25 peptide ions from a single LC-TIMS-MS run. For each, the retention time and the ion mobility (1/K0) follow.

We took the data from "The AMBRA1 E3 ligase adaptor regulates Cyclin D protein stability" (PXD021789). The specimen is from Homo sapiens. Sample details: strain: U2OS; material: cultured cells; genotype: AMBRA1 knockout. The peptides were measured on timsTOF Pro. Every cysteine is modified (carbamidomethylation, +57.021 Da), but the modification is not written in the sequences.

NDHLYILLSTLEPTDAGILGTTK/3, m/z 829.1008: 33.2 min, 1/K0 0.980
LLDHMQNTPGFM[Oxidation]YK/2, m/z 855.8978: 17.2 min, 1/K0 1.097
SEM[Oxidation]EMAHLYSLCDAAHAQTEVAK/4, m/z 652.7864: 18.8 min, 1/K0 0.957
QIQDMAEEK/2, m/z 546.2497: 6.6 min, 1/K0 0.903
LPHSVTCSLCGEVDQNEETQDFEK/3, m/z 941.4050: 18.5 min, 1/K0 1.006
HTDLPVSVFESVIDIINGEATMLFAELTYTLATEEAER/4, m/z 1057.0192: 47.3 min, 1/K0 1.224
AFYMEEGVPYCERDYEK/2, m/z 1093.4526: 19.0 min, 1/K0 1.226
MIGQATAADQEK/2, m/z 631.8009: 6.6 min, 1/K0 0.936
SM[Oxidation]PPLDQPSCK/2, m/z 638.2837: 7.0 min, 1/K0 0.930
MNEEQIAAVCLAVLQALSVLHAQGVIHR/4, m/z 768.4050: 43.7 min, 1/K0 1.008
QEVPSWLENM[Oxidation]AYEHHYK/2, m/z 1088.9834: 18.8 min, 1/K0 1.232
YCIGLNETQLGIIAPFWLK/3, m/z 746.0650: 38.8 min, 1/K0 1.000
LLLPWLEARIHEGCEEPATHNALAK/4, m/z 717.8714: 25.4 min, 1/K0 0.963
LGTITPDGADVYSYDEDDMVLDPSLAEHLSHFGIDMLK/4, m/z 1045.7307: 36.9 min, 1/K0 1.043
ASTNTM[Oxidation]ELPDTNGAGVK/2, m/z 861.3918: 11.1 min, 1/K0 1.071
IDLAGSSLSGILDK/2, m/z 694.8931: 25.5 min, 1/K0 1.001
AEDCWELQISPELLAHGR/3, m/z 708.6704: 27.0 min, 1/K0 0.978
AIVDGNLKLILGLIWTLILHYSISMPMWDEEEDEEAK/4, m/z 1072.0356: 47.2 min, 1/K0 1.025
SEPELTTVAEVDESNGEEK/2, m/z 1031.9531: 17.0 min, 1/K0 1.170
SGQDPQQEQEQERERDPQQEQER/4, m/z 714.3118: 5.3 min, 1/K0 0.859
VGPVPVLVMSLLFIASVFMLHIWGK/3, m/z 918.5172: 47.5 min, 1/K0 1.128
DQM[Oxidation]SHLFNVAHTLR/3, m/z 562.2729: 16.6 min, 1/K0 0.875
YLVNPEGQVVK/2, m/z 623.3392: 15.5 min, 1/K0 0.953
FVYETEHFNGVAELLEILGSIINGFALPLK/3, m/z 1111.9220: 47.2 min, 1/K0 1.162
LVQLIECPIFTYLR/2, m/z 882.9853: 34.7 min, 1/K0 1.130